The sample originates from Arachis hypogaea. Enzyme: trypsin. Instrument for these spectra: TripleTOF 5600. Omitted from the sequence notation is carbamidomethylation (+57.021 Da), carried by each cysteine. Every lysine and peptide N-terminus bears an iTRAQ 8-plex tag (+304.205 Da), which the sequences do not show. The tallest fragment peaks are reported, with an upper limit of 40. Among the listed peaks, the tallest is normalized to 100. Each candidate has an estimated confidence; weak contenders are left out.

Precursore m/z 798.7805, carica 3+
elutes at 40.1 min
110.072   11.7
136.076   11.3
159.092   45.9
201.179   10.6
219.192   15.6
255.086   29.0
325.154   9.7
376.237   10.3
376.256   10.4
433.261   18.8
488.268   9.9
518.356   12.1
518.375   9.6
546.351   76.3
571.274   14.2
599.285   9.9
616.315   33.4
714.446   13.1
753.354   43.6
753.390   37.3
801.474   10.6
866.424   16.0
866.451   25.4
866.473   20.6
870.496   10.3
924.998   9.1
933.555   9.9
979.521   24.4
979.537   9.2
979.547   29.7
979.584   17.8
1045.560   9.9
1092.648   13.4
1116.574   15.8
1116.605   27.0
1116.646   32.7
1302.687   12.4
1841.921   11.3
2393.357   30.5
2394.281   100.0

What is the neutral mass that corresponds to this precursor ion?
(m/z − 1.00728) × 3 = 2393.320 Da.

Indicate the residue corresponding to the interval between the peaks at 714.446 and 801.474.
A difference of 87.028 is observed; it matches serine (S), residue mass 87.032.

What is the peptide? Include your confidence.
1) AGLPASSIDWLLLHQANQR (confident)

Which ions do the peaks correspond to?
616.315 y5
753.390 y6
866.451 y7
979.547 y8
1092.648 y9
924.998 y16^2+
376.256 b1
546.351 b3
714.446 b5
801.474 b6
1116.605 b9
1302.687 b10
599.285 y5-NH3
870.496 b7-H2O
518.356 a3
571.274 int(PASSID)
110.072 H immonium
159.092 W immonium